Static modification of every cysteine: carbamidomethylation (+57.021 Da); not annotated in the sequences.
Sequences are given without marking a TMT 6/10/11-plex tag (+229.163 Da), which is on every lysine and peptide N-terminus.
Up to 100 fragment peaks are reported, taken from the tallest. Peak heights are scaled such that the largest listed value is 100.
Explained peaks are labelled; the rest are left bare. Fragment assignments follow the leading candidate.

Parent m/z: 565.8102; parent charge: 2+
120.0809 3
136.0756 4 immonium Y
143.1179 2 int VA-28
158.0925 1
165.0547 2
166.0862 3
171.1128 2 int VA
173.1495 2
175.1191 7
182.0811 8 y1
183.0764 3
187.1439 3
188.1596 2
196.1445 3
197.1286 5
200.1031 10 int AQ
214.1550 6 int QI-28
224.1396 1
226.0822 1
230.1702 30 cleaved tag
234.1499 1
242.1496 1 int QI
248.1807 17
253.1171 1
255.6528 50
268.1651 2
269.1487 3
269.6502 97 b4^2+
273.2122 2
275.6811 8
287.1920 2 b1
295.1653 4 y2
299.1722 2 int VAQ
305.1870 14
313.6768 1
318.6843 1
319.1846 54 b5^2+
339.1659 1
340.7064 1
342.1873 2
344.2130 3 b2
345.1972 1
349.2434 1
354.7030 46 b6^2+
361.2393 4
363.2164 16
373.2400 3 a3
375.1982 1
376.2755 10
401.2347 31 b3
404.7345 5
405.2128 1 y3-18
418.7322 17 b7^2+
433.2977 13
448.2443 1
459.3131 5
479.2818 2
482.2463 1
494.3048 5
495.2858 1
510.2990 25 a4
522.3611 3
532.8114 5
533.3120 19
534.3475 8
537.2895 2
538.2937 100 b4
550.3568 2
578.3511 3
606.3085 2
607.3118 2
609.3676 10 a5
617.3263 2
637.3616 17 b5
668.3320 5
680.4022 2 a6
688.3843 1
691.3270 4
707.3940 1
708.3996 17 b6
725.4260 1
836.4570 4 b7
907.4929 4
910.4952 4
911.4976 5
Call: GGGHVAQIY [secure, 99%]
Monoisotopic mass: 1129.6083 Da
Explained intensity: 64%
Bonds covered: 8 of 8
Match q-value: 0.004
Protein's organism: Homo sapiens
Stretches of unproven order: none

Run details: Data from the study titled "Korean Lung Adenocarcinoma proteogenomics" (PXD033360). Species: Homo sapiens. Experimental condition: material: lung tissue; clinical group: never-smoker lung adenocarcinoma without EGFR or ALK alteration; extract: tryptic peptides, high-pH reversed-phase fraction, global proteome; fraction: 7. The protease used was trypsin. Instrument: Q Exactive, HCD.